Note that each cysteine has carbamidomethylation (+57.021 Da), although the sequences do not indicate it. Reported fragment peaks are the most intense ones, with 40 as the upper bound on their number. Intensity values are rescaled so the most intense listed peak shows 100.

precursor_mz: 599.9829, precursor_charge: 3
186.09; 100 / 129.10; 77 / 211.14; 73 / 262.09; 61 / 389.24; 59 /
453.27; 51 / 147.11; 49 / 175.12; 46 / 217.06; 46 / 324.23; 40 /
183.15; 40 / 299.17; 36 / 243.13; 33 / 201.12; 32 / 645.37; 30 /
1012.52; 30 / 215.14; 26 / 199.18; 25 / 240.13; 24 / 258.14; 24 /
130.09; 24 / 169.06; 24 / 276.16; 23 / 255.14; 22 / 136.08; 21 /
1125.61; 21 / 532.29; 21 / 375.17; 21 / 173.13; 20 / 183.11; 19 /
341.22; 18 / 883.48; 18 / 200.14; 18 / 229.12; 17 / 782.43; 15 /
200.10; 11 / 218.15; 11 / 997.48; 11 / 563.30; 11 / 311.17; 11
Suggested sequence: M[Oxidation]NIGQILETHLGWAAK, firm
Modifications: oxidation on M1 | Calculated monoisotopic mass: 1796.9243 Da | Bond coverage: 10 of 15 | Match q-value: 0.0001 | Neutral mass: 1796.927 Da | Stretches of unproven order: M1-N2, G4-I6, G12-A14
Identified fragments: 147.11 -> y1 | 218.15 -> y2 | 532.29 -> y5 | 645.37 -> y6 | 782.43 -> y7 | 883.48 -> y8 | 1012.52 -> y9 | 1125.61 -> y10 | 563.30 -> y10^2+ | 262.09 -> b2 | 375.17 -> b3 | 129.10 -> y1-H2O | 130.09 -> y1-NH3 | 200.14 -> y2-H2O | 201.12 -> y2-NH3 | 311.17 -> b3-CH4SO | 299.17 -> IGQ internal

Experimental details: In terms of species, the sample is from Myxococcus xanthus DK 1622. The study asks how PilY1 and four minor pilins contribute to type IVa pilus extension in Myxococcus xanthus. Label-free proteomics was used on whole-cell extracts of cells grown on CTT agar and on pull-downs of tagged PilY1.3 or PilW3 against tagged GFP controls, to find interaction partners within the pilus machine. Recorded for this sample: strain: DK1622 derivative. Proteolytic enzyme: trypsin. Spectra from Q Exactive.